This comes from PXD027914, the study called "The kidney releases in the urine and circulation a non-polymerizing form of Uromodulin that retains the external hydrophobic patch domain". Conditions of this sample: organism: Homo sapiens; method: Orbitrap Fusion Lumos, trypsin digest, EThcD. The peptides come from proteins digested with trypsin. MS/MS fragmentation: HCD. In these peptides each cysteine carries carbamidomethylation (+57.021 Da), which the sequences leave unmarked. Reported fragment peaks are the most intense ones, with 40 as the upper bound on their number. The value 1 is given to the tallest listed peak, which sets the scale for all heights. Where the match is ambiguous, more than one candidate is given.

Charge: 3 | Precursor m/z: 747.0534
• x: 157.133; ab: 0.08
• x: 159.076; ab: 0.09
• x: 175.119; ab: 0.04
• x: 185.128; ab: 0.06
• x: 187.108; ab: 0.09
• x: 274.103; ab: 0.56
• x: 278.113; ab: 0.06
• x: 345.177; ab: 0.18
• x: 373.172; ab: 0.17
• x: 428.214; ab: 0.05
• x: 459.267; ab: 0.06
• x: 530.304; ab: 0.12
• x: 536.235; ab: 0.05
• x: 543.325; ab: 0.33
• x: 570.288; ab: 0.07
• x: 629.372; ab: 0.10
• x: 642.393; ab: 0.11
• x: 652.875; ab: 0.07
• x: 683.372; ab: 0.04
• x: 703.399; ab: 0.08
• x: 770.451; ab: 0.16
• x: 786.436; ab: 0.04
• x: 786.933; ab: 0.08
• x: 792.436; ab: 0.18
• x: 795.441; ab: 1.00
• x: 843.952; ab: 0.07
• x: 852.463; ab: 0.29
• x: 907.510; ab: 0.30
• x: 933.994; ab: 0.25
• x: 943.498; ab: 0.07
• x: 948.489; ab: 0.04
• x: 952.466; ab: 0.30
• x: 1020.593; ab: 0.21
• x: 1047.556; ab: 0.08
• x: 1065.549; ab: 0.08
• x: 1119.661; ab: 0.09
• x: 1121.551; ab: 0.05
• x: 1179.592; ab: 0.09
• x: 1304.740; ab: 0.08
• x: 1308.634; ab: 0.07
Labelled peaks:
159.076: b2
175.119: y1
274.103: b3
278.113: YN internal
345.177: a4
373.172: b4
536.235: b5
543.325: y5
570.288: PSTGQV internal
642.393: y6
652.875: y12++
703.399: y13++
770.451: y7
786.436: y15-H2O++
786.933: y15-NH3++
795.441: y15++
843.952: y16-NH3++
852.463: y16++
907.510: y8
933.994: y17++
1020.593: y9
1119.661: y10
1304.740: y12
Candidates, best first: {"SADVYNPSTGQVIHQVPLASR": "confident, 99%"}
Modified residues: none
Backbone bonds with an ion: 14 of 20
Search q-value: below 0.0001
Residues whose order the peaks leave open: S1-A2, P7-S8, G10-Q11, P17-S20
Likely co-fragmented peptide: AIENLCYVAAVNR (2+), giving b2 185.128, b4 428.214, y4 459.267, y5 530.304, y6 629.372, y7 792.436, y8 952.466, y9 1065.549, y10 1179.592, y11 1308.634